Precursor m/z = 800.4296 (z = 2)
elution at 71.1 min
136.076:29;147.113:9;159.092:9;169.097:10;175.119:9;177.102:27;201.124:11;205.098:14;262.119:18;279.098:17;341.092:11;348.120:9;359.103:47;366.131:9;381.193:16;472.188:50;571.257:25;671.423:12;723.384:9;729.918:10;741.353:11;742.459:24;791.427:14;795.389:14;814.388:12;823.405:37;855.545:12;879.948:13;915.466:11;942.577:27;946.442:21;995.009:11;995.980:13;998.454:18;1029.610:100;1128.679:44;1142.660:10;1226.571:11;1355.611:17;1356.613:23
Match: C(+39.99)GSALVSSLATGLKPR
Conf.: 70%
Measured neutral mass: 1598.845 Da
Fragment ions: y1+ (175.119); internal SL (201.124); b4-H2O+ (341.092); b4+ (359.103); b5+ (472.188); b6+ (571.257); y6+ (671.423); y7+ (742.459); parent-H2O++ (791.427); y8+ (855.545); y9+ (942.577); y10+ (1029.610); y11+ (1128.679)

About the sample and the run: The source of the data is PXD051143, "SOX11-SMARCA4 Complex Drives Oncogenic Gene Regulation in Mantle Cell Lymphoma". Species: Homo sapiens. Sample conditions: strain: JVM2; material: nuclear protein extract; genotype: BioID2-SOX11 fusion; treatment: doxycycline 0.1 ug/mL and biotin 50 uM; time: 24 h; extract: streptavidin pull-down of biotinylated proteins. Protein digestion was performed with trypsin. Which instrument and fragmentation? Orbitrap Fusion Lumos and HCD.